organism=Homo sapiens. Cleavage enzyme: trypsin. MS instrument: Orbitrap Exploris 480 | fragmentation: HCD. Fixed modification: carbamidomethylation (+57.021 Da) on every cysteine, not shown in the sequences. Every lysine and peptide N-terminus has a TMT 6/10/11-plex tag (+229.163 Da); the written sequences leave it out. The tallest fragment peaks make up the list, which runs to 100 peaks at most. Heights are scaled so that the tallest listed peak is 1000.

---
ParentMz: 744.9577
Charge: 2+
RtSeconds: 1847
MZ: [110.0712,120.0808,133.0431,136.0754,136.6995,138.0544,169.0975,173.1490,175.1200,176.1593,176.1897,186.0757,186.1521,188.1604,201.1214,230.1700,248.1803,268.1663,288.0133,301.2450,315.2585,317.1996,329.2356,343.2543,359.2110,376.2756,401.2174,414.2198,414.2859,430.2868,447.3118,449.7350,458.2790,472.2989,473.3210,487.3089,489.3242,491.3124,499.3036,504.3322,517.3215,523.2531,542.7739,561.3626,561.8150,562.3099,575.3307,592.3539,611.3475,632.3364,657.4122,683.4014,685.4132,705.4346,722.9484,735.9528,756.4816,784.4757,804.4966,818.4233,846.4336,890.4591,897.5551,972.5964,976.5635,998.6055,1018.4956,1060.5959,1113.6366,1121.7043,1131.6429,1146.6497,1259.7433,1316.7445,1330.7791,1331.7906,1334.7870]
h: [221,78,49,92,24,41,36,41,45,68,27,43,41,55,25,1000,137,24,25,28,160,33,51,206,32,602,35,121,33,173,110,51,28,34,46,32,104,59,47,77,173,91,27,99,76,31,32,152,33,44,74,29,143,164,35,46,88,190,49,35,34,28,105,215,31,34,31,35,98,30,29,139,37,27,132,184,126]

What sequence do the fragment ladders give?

For the precursor at m/z 744.9577 in charge state 2+, the neutral mass is 1487.901 Da.

Series: y; read from: C-terminus; start: water plus a proton (19.018):
y1 376.2756: +357.2578 = K(+229.16)
y2 491.3124: +115.0368 = D
y3 592.3539: +101.0415 = T
y4 705.4346: +113.0807 = L/I
y5 804.4966: +99.0620 = V
y7 972.5964: +168.0998 = perhaps A + P (order unknown)
y9 1146.6497: +174.0533 = a gap consistent with S + S
From the last y ion to the intact peptide (MH+): 342.26 = L/I with the terminal +229.16

b-ion ladder, read starting at the N-terminus, from a single proton (1.007):
b1 343.2543: +342.2470 = L/I with the terminal +229.16
b2 430.2868: +87.0325 = S
b3 517.3215: +87.0347 = S
b5 685.4132: +168.0917 = perhaps A + P (order unknown)
b6 784.4757: +99.0625 = V
b7 897.5551: +113.0794 = L/I
b8 998.6055: +101.0504 = T
b9 1113.6366: +115.0311 = D
What is left from the last b ion to MH+ less water: 357.26 = K(+229.16)

Together the steps give LSS[168.0917 Da]VLTDK, with each open stretch written as its mass. L is written for L/I.

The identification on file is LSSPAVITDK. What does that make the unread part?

168.0917: PA, 168.090 by calculation
The peptide's calculated mass is 1487.896 Da.

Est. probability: 99%
Peak annotations:
- tag ion, 230.1700
- y1, 376.2756
- y7, 972.5964
- b1, 343.2543
- b6, 784.4757
- b2, 430.2868
- b3, 517.3215
- y4, 705.4346
- a1, 315.2585
- y3, 592.3539
- b5, 685.4132
- y9, 1146.6497
- b7, 897.5551
- a3, 489.3242
- b9, 1113.6366
- a6, 756.4816
- a5, 657.4122
- y2, 491.3124
- y5, 804.4966
- b3-H2O, 499.3036
- prec-H2O^2, 735.9528
- internal-PA, 169.0975
- b8, 998.6055
- y3-NH3, 575.3307
- internal-PAV, 268.1663